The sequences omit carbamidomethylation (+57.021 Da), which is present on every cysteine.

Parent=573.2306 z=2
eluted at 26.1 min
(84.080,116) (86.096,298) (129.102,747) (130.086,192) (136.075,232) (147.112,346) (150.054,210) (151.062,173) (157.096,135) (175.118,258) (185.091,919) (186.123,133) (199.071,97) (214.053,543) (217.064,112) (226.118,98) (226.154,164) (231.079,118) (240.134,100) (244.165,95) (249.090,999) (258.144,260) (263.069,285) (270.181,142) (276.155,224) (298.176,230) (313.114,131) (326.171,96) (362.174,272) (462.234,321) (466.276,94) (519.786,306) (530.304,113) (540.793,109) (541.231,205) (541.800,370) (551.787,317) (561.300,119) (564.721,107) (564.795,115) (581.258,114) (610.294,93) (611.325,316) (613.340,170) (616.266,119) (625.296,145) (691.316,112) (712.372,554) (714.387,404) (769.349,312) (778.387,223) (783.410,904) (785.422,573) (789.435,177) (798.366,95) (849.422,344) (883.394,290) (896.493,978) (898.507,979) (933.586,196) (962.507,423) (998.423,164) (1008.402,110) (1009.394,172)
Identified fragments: {"147.112": "y_1 +K", "276.155": "y_2 +E", "462.234": "y_3 +W", "625.296": "y_4 +Y", "769.349": "y_6 +GS", "883.394": "y_7 +N", "998.423": "y_8 +D", "263.069": "b_2 +M[Oxidation]D", "129.102": "y_1-H2O", "130.086": "y_1-NH3", "258.144": "y_2-H2O", "199.071": "b_2-CH4SO", "313.114": "b_3-CH4SO", "541.231": "prec-CH4SO 2+", "564.721": "prec-NH3 2+", "84.080": "imm. K-NH3", "136.075": "imm. Y"}
Best hit: M[Oxidation]DNGSYWEK (0.99)
Precursor error: -2.5 ppm
Intensity explained: 23%
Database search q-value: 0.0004
Order not shown by the fragments: G4-S5

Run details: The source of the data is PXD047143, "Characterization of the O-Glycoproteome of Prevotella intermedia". The origin of the sample is Prevotella intermedia ATCC 25611 = DSM 20706. Recorded for this sample: strain: ATCC 25611. Cleaved with trypsin. Mass spectrometer used: Orbitrap Fusion Lumos.